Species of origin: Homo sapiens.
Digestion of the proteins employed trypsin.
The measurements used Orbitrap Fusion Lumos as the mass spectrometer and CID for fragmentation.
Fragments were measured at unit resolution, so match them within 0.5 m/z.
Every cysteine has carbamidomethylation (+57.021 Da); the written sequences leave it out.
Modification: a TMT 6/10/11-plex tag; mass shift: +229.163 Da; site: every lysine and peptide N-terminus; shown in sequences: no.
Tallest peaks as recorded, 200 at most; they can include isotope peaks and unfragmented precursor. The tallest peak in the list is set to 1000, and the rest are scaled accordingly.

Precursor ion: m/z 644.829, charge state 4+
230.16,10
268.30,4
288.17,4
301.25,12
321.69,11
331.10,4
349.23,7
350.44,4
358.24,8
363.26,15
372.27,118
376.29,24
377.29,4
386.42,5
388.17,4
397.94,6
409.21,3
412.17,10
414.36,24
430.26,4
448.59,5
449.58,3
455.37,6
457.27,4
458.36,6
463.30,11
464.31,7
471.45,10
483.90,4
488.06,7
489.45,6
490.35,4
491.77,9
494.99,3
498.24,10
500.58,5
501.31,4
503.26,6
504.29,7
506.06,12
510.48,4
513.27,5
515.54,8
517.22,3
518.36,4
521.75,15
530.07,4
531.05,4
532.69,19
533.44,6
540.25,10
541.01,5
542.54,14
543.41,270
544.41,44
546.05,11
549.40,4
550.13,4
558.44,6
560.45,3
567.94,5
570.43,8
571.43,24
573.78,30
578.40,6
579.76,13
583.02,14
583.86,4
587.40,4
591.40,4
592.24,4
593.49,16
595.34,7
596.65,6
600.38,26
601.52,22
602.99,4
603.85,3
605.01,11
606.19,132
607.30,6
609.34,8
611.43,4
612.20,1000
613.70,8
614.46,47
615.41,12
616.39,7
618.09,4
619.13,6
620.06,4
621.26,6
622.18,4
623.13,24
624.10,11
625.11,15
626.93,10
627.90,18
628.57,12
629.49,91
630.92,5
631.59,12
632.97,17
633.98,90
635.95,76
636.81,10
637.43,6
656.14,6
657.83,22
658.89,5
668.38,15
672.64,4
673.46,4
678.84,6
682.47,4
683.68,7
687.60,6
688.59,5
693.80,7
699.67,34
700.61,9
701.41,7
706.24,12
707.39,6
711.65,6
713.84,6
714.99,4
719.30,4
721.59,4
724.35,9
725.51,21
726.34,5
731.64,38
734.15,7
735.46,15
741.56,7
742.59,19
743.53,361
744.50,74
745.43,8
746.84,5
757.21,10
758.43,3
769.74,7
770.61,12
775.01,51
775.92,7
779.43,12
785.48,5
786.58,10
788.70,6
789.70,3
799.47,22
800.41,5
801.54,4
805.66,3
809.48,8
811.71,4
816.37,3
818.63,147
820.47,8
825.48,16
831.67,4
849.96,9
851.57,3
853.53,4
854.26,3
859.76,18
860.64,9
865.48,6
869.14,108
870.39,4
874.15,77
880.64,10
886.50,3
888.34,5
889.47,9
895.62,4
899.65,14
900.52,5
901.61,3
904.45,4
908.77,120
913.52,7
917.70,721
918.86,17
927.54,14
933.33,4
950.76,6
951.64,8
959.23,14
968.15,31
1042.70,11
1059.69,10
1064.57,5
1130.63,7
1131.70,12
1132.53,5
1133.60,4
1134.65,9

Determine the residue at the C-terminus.
Arginine (R)

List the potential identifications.
ALEVTPTSSFLHHQMGLCYR (near certain, 99%)

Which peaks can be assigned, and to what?
372.27 = b5++; 414.36 = b2; 543.41 = b3; 544.41 = b3 isotope; 606.19 = y15-H2O+++; 612.20 = y15+++; 614.46 = a4; 657.83 = y10++; 725.51 = b5-H2O; 726.34 = b5-H2O isotope; 731.64 = y11++; 743.53 = b5; 744.50 = b5 isotope; 775.01 = y12++; 799.47 = y6; 800.41 = y6 isotope; 818.63 = y13++; 869.14 = y14++; 908.77 = y15-H2O++ or y15-NH3++; 917.70 = y15++; 968.15 = y16++

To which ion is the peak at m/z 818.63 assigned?
m/z 818.63 corresponds to y13++, i.e. the last 13 residues (SSFLHHQMGLCYR), charge 2+.

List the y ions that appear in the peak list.
y6, y10, y11, y12, y13, y14, y15 and y16.

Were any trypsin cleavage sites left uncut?
No missed sites.

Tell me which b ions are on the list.
b2, b3 and b5.